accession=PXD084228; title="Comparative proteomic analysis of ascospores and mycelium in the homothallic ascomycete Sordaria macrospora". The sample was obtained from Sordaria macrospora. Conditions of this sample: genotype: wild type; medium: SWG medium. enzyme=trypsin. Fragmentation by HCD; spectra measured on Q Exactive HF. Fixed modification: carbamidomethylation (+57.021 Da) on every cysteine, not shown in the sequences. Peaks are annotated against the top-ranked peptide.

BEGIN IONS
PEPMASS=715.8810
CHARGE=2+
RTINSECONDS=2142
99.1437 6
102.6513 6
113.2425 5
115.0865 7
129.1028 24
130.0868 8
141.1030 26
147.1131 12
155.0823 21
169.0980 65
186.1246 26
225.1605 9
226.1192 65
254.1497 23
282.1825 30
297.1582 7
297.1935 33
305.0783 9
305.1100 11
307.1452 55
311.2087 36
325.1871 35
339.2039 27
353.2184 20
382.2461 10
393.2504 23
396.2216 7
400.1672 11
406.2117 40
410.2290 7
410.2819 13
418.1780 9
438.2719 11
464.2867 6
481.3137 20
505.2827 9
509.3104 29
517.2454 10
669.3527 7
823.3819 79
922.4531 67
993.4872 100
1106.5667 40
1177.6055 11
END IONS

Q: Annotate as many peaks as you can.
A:
- a2, 129.10
- y1-NH3, 130.09
- PA-CO internal, 141.10
- y1, 147.11
- GP internal, 155.08
- PA internal, 169.10
- GPA internal, 226.12
- b3, 254.15
- PAL internal, 282.18
- a4, 297.19
- y2, 307.15
- b4, 325.19
- GPAL internal, 339.20
- PALA internal, 353.22
- y3, 406.21
- VGCT internal, 418.18
- b5, 438.27
- a6, 481.31
- y4, 505.28
- b6, 509.31
- y7, 823.38
- y8, 922.45
- y9, 993.49
- y10, 1106.57
- y11, 1177.61

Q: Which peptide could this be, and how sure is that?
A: VGPALAVGCTVVCK, 99%